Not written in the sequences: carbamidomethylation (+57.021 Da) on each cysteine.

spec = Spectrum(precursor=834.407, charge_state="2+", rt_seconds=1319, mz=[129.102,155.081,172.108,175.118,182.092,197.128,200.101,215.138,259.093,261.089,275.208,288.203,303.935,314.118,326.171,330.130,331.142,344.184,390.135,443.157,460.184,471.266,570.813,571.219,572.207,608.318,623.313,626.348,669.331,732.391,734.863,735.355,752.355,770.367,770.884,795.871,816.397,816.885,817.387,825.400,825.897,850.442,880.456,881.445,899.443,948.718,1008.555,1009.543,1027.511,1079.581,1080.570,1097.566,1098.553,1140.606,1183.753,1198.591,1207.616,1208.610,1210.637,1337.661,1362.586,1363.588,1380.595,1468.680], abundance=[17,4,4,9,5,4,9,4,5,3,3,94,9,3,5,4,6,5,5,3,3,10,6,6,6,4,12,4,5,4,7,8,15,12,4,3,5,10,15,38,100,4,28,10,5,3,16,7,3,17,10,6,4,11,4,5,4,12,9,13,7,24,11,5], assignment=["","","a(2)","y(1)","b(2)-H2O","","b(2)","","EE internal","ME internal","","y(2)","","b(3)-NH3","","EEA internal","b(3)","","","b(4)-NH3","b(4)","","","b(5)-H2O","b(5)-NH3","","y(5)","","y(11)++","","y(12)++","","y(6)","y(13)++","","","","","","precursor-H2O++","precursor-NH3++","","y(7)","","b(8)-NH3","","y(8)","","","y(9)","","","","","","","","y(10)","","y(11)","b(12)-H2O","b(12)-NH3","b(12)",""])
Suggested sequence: QAMEEAKKEGYDLR
Chance of being right: 0.99
PTMs: none
Chemical formula: C70H114N20O25S
Theoretical neutral mass: 1666.7985 Da
Share of listed intensity explained: 69%
Bond coverage: 11 of 13
Neutral mass: 1666.799 Da

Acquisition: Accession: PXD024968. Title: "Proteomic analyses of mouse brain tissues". Source species: Mus musculus. The digest was prepared with trypsin. Setup: Q Exactive HF, HCD.